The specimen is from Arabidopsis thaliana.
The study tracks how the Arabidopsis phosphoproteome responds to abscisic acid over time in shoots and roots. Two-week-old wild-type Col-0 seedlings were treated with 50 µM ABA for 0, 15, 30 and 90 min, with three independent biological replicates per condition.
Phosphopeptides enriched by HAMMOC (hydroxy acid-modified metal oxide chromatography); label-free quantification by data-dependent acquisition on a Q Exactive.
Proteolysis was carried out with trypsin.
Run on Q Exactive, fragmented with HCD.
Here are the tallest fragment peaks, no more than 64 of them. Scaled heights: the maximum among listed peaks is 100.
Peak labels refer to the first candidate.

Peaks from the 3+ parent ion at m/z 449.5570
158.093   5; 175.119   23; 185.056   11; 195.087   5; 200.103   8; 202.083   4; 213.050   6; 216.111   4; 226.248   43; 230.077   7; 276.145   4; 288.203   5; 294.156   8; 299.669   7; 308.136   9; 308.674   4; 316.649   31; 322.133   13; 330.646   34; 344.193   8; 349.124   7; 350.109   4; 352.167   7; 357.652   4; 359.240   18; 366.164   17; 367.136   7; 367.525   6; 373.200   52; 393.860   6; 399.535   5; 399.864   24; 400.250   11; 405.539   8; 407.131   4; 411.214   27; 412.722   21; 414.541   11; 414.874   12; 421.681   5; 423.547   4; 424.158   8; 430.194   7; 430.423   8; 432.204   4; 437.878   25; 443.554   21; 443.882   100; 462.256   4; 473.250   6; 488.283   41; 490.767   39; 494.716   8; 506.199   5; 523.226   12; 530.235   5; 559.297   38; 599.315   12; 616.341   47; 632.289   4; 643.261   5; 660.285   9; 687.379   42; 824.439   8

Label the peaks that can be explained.
175.119  y(1)
288.203  y(2)
359.240  y(3)
488.283  y(4)
616.341  y(5)
308.674  y(5)²⁺
687.379  y(6)
344.193  y(6)²⁺
824.439  y(7)
412.722  y(7)²⁺
462.256  y(8)²⁺
490.767  y(9)²⁺
559.297  y(10)²⁺
373.200  y(10)³⁺
411.214  y(11)³⁺
230.077  b(2)
367.136  b(3)
424.158  b(4)
523.226  b(5)
660.285  b(6)
330.646  b(6)²⁺
366.164  b(7)²⁺
430.194  b(8)²⁺
494.716  b(9)²⁺
530.235  b(10)²⁺
158.093  y(1)-NH3
599.315  y(5)-NH3
299.669  y(5)-H2O²⁺
213.050  b(2)-NH3
349.124  b(3)-H2O
350.109  b(3)-NH3
407.131  b(4)-NH3
506.199  b(5)-NH3
643.261  b(6)-NH3
322.133  b(6)-NH3²⁺
357.652  b(7)-NH3²⁺
421.681  b(8)-NH3²⁺
202.083  a(2)
632.289  a(6)
443.554  parent-H2O³⁺
443.882  parent-NH3³⁺
195.087  HG internal
200.103  AQ internal
294.156  HGV internal

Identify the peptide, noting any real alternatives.
1. DNHGVHAQEALR	0.99